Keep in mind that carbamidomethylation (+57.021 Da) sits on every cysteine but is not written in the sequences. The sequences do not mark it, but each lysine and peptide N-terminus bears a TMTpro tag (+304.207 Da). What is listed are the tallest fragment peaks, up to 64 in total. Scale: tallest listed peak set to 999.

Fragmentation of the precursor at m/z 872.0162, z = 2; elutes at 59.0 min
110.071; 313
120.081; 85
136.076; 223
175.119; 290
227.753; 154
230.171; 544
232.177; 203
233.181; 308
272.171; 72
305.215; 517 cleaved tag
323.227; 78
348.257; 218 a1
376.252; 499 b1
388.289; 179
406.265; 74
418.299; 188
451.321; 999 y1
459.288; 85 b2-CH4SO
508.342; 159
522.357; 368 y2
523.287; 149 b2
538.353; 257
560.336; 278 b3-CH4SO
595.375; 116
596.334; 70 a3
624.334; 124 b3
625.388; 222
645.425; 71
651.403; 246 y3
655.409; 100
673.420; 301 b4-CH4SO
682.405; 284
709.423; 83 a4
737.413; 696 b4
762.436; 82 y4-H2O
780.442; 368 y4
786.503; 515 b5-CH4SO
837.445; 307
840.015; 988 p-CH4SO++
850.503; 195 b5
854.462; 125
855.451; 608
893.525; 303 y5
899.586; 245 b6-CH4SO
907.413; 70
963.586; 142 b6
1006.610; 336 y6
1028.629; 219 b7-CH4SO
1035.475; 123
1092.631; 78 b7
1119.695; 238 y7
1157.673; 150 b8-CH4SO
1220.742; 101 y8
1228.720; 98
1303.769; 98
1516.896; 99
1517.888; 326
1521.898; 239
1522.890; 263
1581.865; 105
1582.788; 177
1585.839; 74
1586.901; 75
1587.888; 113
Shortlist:
#1 AM(ox)TILLEEAK | 0.99
Molecular formula: C65[13C]14H137N13[15N]4O23S; Calculated monoisotopic mass: 1742.0145 Da; Intensity explained: 56%; Cleavages seen: 9 of 9; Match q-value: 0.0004; Source protein: Double-stranded RNA-specific adenosine deaminase (ADAR, P55265); Protein positions: 565-574; Residues whose order the peaks leave open: none

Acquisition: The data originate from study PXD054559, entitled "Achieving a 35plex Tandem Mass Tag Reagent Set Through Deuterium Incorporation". The sample material stems from Homo sapiens. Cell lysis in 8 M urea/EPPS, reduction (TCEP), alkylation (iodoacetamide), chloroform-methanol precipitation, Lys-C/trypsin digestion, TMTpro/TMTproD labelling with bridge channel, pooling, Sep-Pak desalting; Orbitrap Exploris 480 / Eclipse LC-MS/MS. Sample conditions: material: cells. Protein cleavage by trypsin. The peptide ions were fragmented by HCD.